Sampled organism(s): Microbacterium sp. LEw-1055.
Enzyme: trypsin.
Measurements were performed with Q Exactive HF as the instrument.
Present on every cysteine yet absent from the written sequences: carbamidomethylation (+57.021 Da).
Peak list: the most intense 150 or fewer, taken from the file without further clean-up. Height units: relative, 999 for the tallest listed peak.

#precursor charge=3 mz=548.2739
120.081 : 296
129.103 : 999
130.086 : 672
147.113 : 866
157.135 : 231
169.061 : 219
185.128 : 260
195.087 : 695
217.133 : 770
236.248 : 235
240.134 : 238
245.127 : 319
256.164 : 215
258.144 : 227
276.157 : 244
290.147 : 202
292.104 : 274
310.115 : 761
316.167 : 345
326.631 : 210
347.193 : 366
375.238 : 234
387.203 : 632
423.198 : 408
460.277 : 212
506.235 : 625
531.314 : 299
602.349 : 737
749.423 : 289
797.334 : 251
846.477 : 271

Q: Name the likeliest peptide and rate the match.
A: HGDLTEGSPFAAIAEK, very strong, 99%

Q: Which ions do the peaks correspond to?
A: 147.113 [y1 +K] | 276.157 [y2 +E] | 347.193 [y3 +A] | 460.277 [y4 +I] | 531.314 [y5 +A] | 602.349 [y6 +A] | 749.423 [y7 +F] | 846.477 [y8 +P] | 195.087 [b2 +HG] | 310.115 [b3 +D] | 423.198 [b4 +L] | 797.334 [b8] | 129.103 [y1-H2O] | 130.086 [y1-NH3] | 258.144 [y2-H2O] | 292.104 [b3-H2O] | 506.235 [b5-H2O] | 157.135 [AI-CO internal] | 185.128 [AI internal] | 217.133 [PF-CO internal] | 245.127 [PF internal] | 256.164 [AAI internal] | 316.167 [PFA internal] | 387.203 [PFAA internal] | 120.081 [F immonium]

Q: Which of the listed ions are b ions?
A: b2, b3, b4 and b8.

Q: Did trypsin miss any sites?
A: None present.

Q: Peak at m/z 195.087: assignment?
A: m/z 195.087 is b2: the first 2 residues (HG), charge 1+.

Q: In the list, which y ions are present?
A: y1, y2, y3, y4, y5, y6, y7 and y8.